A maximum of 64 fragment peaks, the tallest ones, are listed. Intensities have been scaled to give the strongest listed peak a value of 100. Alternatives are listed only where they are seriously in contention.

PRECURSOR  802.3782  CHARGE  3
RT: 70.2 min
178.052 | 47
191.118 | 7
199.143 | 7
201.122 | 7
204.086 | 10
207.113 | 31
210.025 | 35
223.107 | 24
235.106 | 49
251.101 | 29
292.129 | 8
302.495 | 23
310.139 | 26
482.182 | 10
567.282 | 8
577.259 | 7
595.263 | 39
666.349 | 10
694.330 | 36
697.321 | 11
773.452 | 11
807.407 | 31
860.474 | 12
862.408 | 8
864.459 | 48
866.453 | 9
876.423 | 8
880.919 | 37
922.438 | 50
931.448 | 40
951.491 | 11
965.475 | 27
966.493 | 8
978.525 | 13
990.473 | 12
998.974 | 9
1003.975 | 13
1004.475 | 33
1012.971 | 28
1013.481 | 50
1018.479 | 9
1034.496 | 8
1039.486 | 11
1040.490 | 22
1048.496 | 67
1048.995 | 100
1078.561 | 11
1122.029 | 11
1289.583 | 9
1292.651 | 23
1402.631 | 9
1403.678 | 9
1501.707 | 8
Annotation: LS internal (201.122), YA-CO internal (207.113), YA internal (235.106), y3-H2O (292.129), y3 (310.139), b4 (482.182), b5-H2O (577.259), b5 (595.263), b6 (694.330), b7 (807.407), b8-H2O (876.423), b17(2+) (880.919), b18-H2O(2+) (922.438), b18(2+) (931.448), b9 (965.475), b19-H2O(2+) (1003.975), b19-NH3(2+) (1004.475), b19(2+) (1012.971), b19(2+) M+1 (1013.481), b20-H2O(2+) (1039.486), b20(2+) (1048.496), b20(2+) M+1 (1048.995), b10 (1078.561), b21(2+) (1122.029)
Putative peptide: C(cam)SPHLVLSALTSDNHGATYAFSG (0.99)
Modified residues: carbamidomethylation on C1; Chemical formula: C104H157N29O35S; Theoretical neutral mass: 2404.1118 Da; Mass error: +0.4 ppm; Matched intensity: 62%; Backbone bonds with an ion: 11 of 22; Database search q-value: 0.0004; Source protein: Hemopexin (HPX, P02790); Position in protein: 257-279; Observed mass: 2404.113 Da; Peptide ends: one end was not made by the enzyme

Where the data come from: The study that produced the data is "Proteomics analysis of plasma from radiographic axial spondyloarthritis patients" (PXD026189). Sample source (organism): Homo sapiens. Experimental condition: material: depleted plasma; treatment: adalimumab; clinical group: axial spondyloarthritis, responder. Cleaved with trypsin. Instrument used: Q Exactive HF.